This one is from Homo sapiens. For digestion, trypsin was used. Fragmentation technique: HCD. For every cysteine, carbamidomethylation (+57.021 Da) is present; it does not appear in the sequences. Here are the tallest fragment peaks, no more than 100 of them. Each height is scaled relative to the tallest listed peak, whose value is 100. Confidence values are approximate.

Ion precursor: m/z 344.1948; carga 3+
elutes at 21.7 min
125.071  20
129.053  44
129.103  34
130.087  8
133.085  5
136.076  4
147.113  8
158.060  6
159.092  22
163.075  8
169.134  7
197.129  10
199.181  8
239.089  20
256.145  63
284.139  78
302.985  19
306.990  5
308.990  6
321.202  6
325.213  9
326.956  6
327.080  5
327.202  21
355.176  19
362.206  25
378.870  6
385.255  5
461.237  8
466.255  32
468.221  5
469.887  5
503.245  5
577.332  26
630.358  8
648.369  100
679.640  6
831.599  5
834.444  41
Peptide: VPWASKTNK
Match confidence: 99%
Lower-ranked matches: n/a
Molecular formula: C47H75N13O13; Mass error: +1.8 ppm; Bond coverage: 6 of 8; Protein's organism: Homo sapiens; Observed mass: 1029.563 Da; Order taken from the database: S5-K6, T7-N8
Interpreted peaks: 129.103 [y_1-H2O+]; 130.087 [y_1-NH3+]; 147.113 [y_1+]; 159.092 [Imm-W]; 169.134 [a_2+]; 197.129 [b_2+]; 355.176 [internal PWA]; 362.206 [y_3+]; 466.255 [y_8++]; 577.332 [y_5+]; 630.358 [y_6-H2O+]; 648.369 [y_6+]; 834.444 [y_7+]